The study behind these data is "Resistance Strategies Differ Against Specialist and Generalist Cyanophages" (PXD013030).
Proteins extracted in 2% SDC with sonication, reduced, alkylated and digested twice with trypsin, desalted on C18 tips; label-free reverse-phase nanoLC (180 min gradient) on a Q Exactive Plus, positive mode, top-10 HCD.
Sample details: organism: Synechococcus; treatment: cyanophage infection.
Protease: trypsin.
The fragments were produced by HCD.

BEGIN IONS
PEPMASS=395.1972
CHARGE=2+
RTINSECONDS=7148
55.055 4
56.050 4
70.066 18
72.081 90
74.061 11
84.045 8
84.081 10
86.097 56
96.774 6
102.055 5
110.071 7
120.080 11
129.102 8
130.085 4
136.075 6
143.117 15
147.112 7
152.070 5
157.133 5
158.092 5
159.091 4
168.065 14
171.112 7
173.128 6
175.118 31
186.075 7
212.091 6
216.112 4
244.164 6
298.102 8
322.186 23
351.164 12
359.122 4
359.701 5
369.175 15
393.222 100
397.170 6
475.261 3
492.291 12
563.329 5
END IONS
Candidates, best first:
1) [Gln->pyro-Glu]-QDAVAFR	very strong, 99%
Monoisotopic mass: 788.3817 Da | Error: -2.3 ppm | Explained intensity: 61% | Bonds covered: 5 of 6 | Neutral mass: 788.380 Da | Order taken from the database: Q1-D2
Labelled peaks: {"175.118": "y(1) +R", "322.186": "y(2) +F", "393.222": "y(3) +A", "492.291": "y(4) +V", "563.329": "y(5) +A", "298.102": "b(3) +[Gln->pyro-Glu]-QDA", "397.170": "b(4) +V", "158.092": "y(1)-NH3", "475.261": "y(4)-NH3", "84.045": "a(1)", "369.175": "a(4)", "143.117": "int. AV-CO", "171.112": "int. AV", "72.081": "imm. V", "120.080": "imm. F"}